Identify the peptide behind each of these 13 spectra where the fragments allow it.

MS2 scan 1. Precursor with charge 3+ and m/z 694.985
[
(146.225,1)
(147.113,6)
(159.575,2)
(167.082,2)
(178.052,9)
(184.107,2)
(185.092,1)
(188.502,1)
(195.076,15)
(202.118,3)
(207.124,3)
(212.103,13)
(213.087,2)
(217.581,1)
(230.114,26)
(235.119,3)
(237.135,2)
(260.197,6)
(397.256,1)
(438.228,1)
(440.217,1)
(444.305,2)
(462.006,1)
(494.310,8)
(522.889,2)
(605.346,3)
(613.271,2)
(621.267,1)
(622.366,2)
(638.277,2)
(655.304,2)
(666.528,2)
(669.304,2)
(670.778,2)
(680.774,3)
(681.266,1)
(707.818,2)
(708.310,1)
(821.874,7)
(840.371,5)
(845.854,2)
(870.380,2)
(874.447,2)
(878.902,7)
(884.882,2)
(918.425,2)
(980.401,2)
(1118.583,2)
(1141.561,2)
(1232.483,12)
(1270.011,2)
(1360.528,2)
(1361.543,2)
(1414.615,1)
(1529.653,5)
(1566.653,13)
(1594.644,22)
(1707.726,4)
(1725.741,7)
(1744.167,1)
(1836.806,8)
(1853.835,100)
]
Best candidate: none found
Precursor neutral mass: 2081.933 Da

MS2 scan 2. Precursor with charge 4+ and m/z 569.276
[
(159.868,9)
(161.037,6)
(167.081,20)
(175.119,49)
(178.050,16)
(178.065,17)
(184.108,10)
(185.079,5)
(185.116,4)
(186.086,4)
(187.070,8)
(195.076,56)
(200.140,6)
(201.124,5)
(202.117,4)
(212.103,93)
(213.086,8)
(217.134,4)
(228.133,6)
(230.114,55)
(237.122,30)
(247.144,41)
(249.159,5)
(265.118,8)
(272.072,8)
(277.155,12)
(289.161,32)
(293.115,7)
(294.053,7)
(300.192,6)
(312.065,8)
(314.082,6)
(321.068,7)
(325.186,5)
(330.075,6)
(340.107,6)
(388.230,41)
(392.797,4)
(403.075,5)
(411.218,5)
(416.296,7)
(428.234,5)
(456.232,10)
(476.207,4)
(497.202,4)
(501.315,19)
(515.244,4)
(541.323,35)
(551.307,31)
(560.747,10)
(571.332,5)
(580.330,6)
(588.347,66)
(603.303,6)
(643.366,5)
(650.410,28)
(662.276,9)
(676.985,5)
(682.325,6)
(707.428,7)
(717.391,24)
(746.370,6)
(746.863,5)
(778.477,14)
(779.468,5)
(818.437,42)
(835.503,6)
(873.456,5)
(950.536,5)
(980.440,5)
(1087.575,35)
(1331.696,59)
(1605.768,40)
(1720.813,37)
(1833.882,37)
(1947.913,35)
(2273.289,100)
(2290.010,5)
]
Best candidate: TQPNLDNC(cam)PFH(cam)DQPHLKR (about even); alternatively TQPNLDNC(cam)PFHD(cam)QPHLKR (less likely)
Too few site-determining ions to place the modification firmly.
Precursor neutral mass: 2273.075 Da
Ions assigned, assuming the first: 175.119 is y1; 200.140 is y3-NH3^2+; 202.117 is a2; 212.103 is b2-H2O; 213.086 is b2-NH3; 230.114 is b2; 325.186 is PNL internal; 416.296 is y3; 650.410 is y5; 682.325 is y16^3+; 746.370 is y11^2+; 778.477 is y6; 1087.575 is y8; 1331.696 is y10; 1605.768 is y12; 1720.813 is y13; 1833.882 is y14; 1947.913 is y15

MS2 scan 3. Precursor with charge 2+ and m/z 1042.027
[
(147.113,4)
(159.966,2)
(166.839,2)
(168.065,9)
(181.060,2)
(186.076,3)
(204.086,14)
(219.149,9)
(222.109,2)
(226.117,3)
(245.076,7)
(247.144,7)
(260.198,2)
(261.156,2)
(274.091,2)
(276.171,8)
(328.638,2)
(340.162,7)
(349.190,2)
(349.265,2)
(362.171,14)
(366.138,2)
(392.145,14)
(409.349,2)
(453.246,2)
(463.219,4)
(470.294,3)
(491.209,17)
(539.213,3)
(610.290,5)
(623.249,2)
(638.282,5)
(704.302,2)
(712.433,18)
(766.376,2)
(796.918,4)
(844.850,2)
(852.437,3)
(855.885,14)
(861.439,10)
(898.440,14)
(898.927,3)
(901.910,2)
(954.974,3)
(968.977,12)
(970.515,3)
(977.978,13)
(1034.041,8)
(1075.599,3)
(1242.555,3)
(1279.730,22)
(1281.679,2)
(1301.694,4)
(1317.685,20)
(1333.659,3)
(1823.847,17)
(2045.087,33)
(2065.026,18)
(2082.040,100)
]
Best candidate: VFDEFKPLVEEPQNLIK with a calcium ion in place of two protons (+37.947 Da) (unlocalised) (highly likely)
Precursor neutral mass: 2082.039 Da
Ions assigned: 147.113 is y1; 219.149 is a2; 247.144 is b2; 260.198 is y2; 340.162 is PQN internal; 362.171 is b3; 392.145 is FDE internal; 453.246 is PQNL internal; 463.219 is a4; 470.294 is y4-NH3; 491.209 is b4; 539.213 is FDEF internal; 610.290 is a5; 638.282 is b5; 712.433 is y6; 766.376 is b6; 796.918 is y13^2+; 852.437 is y14-H2O^2+; 855.885 is b14^2+; 861.439 is y14^2+; 968.977 is b16^2+; 1075.599 is b9; 1242.555 is b10; 1317.685 is y11; 1823.847 is b15

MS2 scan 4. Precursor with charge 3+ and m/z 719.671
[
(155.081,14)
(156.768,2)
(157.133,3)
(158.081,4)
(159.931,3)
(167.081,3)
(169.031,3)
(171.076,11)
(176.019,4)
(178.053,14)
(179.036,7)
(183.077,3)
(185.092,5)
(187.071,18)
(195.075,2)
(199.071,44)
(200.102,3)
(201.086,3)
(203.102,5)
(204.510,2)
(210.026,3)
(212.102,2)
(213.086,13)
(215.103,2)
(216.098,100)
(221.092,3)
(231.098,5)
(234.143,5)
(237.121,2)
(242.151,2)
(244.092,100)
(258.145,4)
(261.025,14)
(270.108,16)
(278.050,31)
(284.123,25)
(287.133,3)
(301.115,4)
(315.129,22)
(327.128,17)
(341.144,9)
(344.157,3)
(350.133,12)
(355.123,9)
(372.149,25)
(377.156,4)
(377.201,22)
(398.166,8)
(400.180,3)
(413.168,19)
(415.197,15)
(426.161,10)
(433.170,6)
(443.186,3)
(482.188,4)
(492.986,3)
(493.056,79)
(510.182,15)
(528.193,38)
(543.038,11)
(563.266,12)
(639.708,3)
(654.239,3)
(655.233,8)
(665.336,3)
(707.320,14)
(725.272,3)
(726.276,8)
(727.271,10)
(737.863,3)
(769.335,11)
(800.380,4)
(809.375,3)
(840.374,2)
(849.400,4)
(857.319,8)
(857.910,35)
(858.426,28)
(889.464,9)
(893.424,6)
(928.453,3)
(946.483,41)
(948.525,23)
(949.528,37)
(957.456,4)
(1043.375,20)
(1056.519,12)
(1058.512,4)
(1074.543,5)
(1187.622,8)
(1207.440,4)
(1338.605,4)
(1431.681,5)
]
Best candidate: (cam)-GEAGAPGEEDIQGPTKADTEK (about even); alternatively GE(cam)AGAPGEEDIQGPTKADTEK (less likely)
Too few site-determining ions to place the modification firmly.
Precursor neutral mass: 2155.991 Da
Ions assigned, assuming the first: 200.102 is AGA internal; 216.098 is a2; 244.092 is b2; 258.145 is y2-H2O; 284.123 is PGE internal; 287.133 is a3; 315.129 is b3; 344.157 is a4; 372.149 is b4; 377.201 is y3; 413.168 is PGEE internal; 443.186 is b5; 528.193 is PGEED internal; 563.266 is y5; 800.380 is y15-H2O^2+; 809.375 is y15^2+; 849.400 is y16-NH3^2+; 857.910 is y16^2+; 889.464 is y8; 893.424 is y17^2+; 946.483 is y9; 957.456 is y19^2+; 1056.519 is y10-H2O; 1074.543 is y10; 1187.622 is y11; 1431.681 is y13

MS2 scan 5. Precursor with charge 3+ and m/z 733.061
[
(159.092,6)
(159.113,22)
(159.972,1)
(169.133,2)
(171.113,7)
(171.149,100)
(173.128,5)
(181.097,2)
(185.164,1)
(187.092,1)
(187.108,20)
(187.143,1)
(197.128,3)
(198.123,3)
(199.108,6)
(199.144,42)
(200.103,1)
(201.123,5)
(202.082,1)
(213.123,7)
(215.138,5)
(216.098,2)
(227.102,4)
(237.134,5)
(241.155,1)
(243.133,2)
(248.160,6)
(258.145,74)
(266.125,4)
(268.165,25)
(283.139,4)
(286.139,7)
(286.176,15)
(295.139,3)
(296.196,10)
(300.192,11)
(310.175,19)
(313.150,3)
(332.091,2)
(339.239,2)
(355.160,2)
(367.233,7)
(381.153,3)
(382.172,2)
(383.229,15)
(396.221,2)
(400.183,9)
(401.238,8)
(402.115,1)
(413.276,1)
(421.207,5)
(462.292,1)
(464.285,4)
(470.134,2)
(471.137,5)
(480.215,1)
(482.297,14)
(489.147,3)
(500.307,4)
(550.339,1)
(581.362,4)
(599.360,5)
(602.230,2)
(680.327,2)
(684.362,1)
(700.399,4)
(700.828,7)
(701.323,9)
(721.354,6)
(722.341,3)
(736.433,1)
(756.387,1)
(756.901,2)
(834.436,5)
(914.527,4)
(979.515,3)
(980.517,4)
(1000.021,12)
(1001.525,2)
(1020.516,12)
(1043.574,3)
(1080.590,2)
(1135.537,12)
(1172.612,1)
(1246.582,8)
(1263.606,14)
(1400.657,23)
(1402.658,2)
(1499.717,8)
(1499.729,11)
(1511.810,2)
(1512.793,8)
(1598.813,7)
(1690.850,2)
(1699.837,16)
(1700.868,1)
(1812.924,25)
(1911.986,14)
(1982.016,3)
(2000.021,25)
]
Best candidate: VVSVLTVVHQDWLN(-nh3)GKEYK (more likely than not)
Precursor neutral mass: 2196.161 Da
Ions assigned: 159.092 is imm(W); 159.113 is VS-CO internal; 171.149 is a2; 173.128 is TV-CO internal; 187.108 is VS internal; 187.143 is LT-CO internal; 197.128 is LT-H2O internal; 199.144 is b2; 201.123 is TV internal; 215.138 is LT internal; 237.134 is VH internal; 258.145 is KE internal; 266.125 is HQ internal; 268.165 is b3-H2O; 283.139 is N(-nh3)GK internal; 286.176 is b3; 300.192 is SVL internal; 310.175 is y2; 367.233 is b4-H2O; 381.153 is HQD internal; 396.221 is LN(-nh3)GK internal; 401.238 is SVLT internal; 413.276 is VLTV internal; 421.207 is y3-H2O; 581.362 is b6-H2O; 700.828 is y11^2+; 721.354 is y6; 834.436 is y7; 1000.021 is y17^2+; 1020.516 is y8; 1135.537 is y9; 1246.582 is y10-NH3; 1263.606 is y10; 1400.657 is y11; 1499.729 is y12; 1598.813 is y13; 1699.837 is y14; 1812.924 is y15; 1911.986 is y16; 1982.016 is y17-NH3

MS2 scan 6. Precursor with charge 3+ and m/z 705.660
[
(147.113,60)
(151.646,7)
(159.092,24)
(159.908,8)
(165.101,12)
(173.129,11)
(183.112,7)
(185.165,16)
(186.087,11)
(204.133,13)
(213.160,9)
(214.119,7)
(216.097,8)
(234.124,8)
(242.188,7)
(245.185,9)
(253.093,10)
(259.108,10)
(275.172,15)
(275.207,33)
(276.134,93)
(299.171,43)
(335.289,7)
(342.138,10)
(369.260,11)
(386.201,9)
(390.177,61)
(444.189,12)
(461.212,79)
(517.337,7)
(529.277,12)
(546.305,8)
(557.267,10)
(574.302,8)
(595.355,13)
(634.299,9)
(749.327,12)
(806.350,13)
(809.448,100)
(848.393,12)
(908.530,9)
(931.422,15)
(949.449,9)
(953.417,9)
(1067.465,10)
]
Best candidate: LYHSEAFTVNFGDTEEAK(cam) (about even)
Precursor neutral mass: 2113.958 Da
Ions assigned: 204.133 is y1; 275.172 is y2; 386.201 is y3-H2O; 634.299 is y5; 749.327 is y6; 806.350 is y7; 848.393 is b7; 931.422 is b8-H2O; 949.449 is b8; 953.417 is y8; 1067.465 is y9

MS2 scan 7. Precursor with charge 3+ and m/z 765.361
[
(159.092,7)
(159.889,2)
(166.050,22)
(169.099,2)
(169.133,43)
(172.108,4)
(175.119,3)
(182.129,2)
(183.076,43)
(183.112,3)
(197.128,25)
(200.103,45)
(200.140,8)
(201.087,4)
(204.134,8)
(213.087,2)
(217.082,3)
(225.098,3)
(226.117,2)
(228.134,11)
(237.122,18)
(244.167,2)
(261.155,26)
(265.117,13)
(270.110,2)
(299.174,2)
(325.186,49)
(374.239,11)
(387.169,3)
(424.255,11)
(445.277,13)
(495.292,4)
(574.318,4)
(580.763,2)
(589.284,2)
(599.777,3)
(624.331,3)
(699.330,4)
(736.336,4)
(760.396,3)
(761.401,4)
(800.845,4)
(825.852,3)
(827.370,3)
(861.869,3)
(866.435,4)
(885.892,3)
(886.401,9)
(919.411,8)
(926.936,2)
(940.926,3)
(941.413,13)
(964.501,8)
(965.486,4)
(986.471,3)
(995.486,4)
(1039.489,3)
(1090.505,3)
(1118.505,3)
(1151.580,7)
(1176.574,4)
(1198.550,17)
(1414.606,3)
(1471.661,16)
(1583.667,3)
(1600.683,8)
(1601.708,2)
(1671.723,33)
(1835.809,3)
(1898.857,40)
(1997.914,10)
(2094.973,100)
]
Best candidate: AQPVQVAEGSEPDGFWEALGGK, carrying a sodium ion in place of a proton (+21.982 Da) at an undetermined site (highly likely)
Precursor neutral mass: 2293.061 Da
Ions assigned: 159.092 is imm(W); 169.133 is PV-CO internal; 172.108 is a2; 183.076 is b2-NH3; 197.128 is PV internal; 200.103 is b2; 200.140 is VQ-CO internal; 201.087 is AE internal; 204.134 is y2; 217.082 is SE internal; 226.117 is QP internal; 228.134 is VQ internal; 261.155 is y3; 299.174 is QVA internal; 325.186 is QPV internal; 374.239 is y4; 387.169 is WEA internal; 424.255 is PVQV internal; 445.277 is y5; 495.292 is PVQVA internal; 574.318 is y6; 599.777 is y11^2+; 624.331 is PVQVAE internal; 760.396 is y7; 800.845 is y15^2+; 885.892 is y17^2+; 940.926 is y18-H2O^2+; 941.413 is y18-NH3^2+; 1198.550 is y11; 1414.606 is y13; 1583.667 is y15-NH3; 1600.683 is y15; 1671.723 is y16; 1898.857 is y18; 1997.914 is y19; 2094.973 is y20

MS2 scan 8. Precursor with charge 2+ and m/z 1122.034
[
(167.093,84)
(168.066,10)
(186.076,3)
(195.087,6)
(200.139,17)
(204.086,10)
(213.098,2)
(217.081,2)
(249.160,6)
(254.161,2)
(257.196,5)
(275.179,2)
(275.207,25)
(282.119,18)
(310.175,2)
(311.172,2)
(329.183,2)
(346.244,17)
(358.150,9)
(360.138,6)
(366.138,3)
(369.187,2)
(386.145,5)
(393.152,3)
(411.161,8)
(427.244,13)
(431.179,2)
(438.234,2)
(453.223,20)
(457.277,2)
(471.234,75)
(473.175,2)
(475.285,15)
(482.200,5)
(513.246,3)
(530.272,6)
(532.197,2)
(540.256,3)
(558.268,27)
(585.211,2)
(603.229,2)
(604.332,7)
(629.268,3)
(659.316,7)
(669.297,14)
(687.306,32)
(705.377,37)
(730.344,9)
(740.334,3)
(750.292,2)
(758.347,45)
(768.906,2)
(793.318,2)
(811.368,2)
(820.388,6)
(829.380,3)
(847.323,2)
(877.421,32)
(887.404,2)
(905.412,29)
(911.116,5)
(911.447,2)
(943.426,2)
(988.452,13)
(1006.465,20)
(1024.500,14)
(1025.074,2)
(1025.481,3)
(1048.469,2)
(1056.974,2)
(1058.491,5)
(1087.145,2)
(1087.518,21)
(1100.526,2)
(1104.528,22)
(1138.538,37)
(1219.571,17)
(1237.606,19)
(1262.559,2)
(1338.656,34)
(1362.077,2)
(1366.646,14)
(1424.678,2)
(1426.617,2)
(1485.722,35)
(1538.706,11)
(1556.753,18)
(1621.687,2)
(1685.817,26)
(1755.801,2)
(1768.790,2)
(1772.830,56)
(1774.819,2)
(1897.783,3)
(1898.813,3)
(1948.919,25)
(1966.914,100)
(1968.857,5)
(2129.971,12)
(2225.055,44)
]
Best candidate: LYH(cam)SEAFTVNFGDTEEAKK (more likely than not); alternatively (cam)-LYHSEAFTVNFGDTEEAKK (less likely)
Too few site-determining ions to place the modification firmly.
Precursor neutral mass: 2242.053 Da
Ions assigned, assuming the first: 200.139 is AK internal; 217.081 is SE internal; 249.160 is a2; 257.196 is y2-H2O; 275.207 is y2; 282.119 is H(cam)S internal; 311.172 is EAK-H2O internal; 329.183 is EAK internal; 346.244 is y3; 358.150 is YH(cam) internal; 360.138 is TEE internal; 393.152 is H(cam)SE-H2O internal; 411.161 is H(cam)SE internal; 431.179 is TEEA internal; 453.223 is b3-H2O; 457.277 is y4-H2O; 471.234 is b3; 475.285 is y4; 482.200 is H(cam)SEA internal; 530.272 is a4; 540.256 is b4-H2O; 558.268 is b4; 604.332 is y5; 659.316 is a5; 669.297 is b5-H2O; 687.306 is b5; 705.377 is y6; 740.334 is b6-H2O; 758.347 is b6; 811.368 is b14-H2O^2+; 877.421 is y8; 887.404 is b7-H2O; 905.412 is b7; 988.452 is b8-H2O; 1006.465 is b8; 1024.500 is y9; 1056.974 is y18-NH3^2+; 1087.518 is b9-H2O; 1138.538 is y10; 1219.571 is b10; 1237.606 is y11; 1338.656 is y12; 1366.646 is b11; 1485.722 is y13; 1538.706 is b13; 1556.753 is y14; 1685.817 is y15; 1755.801 is y16-NH3; 1768.790 is b15; 1772.830 is y16; 1948.919 is y17-H2O; 1966.914 is y17; 1968.857 is b17; 2129.971 is y18

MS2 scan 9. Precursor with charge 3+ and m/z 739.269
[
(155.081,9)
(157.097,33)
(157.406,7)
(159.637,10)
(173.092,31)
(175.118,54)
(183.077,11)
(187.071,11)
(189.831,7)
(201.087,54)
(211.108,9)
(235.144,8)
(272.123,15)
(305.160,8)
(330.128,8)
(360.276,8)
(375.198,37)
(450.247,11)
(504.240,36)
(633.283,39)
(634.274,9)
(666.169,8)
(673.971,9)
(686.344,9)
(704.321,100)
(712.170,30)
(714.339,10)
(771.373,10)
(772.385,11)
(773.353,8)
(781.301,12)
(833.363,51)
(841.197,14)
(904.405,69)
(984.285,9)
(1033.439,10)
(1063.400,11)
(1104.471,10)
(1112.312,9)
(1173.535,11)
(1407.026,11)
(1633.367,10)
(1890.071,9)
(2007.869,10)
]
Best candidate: VGEEDEEAAEAEAEAEEAER with an iron(III) ion in place of three protons (+52.911 Da); the site is not settled (highly likely)
Precursor neutral mass: 2214.785 Da
Ions assigned: 157.097 is b2; 173.092 is EA-CO internal; 175.118 is y1; 183.077 is EA-H2O internal; 201.087 is EA internal; 272.123 is EAA internal; 330.128 is EEA internal; 375.198 is y3; 504.240 is y4; 633.283 is y5; 704.321 is y6; 712.170 is b6; 833.363 is y7; 841.197 is b7; 904.405 is y8; 1033.439 is y9; 1104.471 is y10; 1112.312 is b10

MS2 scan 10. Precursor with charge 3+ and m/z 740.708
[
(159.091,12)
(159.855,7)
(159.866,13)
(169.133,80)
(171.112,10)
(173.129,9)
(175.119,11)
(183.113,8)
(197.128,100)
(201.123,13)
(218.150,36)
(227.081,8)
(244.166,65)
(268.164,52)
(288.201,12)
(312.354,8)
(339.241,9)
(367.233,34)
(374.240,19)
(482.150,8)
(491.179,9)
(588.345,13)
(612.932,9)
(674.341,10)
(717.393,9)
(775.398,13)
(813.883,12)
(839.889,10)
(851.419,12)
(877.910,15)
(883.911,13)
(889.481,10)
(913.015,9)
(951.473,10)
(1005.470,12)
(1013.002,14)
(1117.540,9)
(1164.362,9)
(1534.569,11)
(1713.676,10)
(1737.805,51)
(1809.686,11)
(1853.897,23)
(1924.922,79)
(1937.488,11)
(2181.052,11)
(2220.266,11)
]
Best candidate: VPVAVQGEDTVQSLTQGDGVAK, carrying a sodium ion in place of a proton (+21.982 Da) at an undetermined site (about even)
Precursor neutral mass: 2219.102 Da
Ions assigned: 169.133 is a2; 171.112 is VA internal; 197.128 is b2; 201.123 is y2-NH3; 218.150 is y2; 268.164 is PVA internal; 339.241 is a4; 367.233 is b4; 374.240 is y4; 674.341 is y7; 775.398 is y8; 813.883 is y16^2+; 877.910 is y17^2+; 1117.540 is b11; 1737.805 is y17-NH3; 1853.897 is y18; 1924.922 is y19

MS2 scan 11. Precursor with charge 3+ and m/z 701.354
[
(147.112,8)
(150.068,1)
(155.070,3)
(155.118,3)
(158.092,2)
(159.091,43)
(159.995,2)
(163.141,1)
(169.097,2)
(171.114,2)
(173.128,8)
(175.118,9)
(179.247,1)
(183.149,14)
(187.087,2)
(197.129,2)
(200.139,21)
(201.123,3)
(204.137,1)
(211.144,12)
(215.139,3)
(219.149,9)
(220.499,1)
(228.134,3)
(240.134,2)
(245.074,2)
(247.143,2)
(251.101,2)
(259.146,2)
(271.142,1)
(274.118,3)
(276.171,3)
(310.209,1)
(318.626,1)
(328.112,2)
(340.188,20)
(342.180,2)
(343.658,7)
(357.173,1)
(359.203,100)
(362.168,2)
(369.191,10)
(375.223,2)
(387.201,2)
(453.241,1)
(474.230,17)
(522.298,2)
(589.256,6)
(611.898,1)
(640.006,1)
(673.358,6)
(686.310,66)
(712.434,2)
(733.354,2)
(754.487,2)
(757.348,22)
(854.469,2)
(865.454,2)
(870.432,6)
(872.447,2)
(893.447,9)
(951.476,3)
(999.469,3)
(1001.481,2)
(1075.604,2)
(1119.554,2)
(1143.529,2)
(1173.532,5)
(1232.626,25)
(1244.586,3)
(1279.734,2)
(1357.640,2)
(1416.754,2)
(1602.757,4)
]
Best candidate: none found
Precursor neutral mass: 2101.040 Da

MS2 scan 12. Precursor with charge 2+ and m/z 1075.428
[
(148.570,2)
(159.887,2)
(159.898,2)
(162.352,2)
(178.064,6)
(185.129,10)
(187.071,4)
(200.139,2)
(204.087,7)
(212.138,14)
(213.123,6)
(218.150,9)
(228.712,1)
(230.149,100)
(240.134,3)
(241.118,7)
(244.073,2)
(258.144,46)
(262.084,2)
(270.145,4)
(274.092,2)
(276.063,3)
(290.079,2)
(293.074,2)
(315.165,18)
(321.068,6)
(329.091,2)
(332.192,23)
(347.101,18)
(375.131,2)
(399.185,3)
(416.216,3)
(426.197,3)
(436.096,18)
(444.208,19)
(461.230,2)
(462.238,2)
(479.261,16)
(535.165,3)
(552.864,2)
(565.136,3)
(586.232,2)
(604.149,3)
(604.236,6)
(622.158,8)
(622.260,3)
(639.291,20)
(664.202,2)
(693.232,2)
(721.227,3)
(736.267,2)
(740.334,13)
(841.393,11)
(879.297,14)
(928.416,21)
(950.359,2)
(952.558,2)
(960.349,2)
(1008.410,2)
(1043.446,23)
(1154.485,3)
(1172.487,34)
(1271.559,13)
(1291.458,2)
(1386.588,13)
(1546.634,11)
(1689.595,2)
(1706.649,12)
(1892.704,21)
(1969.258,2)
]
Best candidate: (cam)-SLGEC(cam)C(cam)DVEDSTTC(cam)FNAK (about even)
Precursor neutral mass: 2148.841 Da
Ions assigned: 187.071 is GE internal; 200.139 is y2-H2O; 218.150 is y2; 230.149 is a2; 240.134 is b2-H2O; 244.073 is TC(cam)-H2O internal; 258.144 is b2; 262.084 is TC(cam) internal; 276.063 is C(cam)D internal; 290.079 is EC(cam) internal; 293.074 is C(cam)C(cam)-CO internal; 315.165 is b3; 321.068 is C(cam)C(cam) internal; 329.091 is GEC(cam)-H2O internal; 332.192 is y3; 347.101 is GEC(cam) internal; 375.131 is C(cam)DV internal; 416.216 is a4; 426.197 is b4-H2O; 436.096 is C(cam)C(cam)D internal; 444.208 is b4; 462.238 is y4-NH3; 479.261 is y4; 535.165 is C(cam)C(cam)DV internal; 565.136 is EC(cam)C(cam)D internal; 586.232 is b5-H2O; 604.236 is b5; 622.260 is y5-NH3; 639.291 is y5; 740.334 is y6; 841.393 is y7; 879.297 is b7; 928.416 is y8; 960.349 is b8-H2O; 1043.446 is y9; 1154.485 is y10-H2O; 1172.487 is y10; 1271.559 is y11; 1291.458 is b11-H2O; 1386.588 is y12; 1706.649 is y14; 1892.704 is y16

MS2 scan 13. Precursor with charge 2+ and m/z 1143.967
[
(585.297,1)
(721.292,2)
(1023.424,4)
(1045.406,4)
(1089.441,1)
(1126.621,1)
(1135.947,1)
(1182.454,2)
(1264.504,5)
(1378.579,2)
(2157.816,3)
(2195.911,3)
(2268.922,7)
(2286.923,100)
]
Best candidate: SC(cam)ESNSPFPVHPGTAEC(cam)C(cam)TK with a sodium ion in place of a proton (+21.982 Da); the site is not settled (about even)
Precursor neutral mass: 2285.919 Da
Ions assigned: 1045.406 is y9; 1182.454 is y10; 1264.504 is y11-NH3; 1378.579 is y12; 2286.923 is precursor

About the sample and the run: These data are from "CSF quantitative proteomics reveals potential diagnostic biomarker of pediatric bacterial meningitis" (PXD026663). Biological source: Homo sapiens. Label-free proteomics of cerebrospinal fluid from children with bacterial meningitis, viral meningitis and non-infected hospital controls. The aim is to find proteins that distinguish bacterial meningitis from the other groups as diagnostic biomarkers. CSF 50 ul, RapigestSF denaturation, DTT reduction, IAM alkylation, overnight trypsin digestion, desalting; nanoLC (EASY-nLC 1000) Q Exactive Plus, 120 min gradient, DDA HCD. Proteins were cut into peptides with trypsin. Charge deconvolution was applied to those fragments whose charge was readable.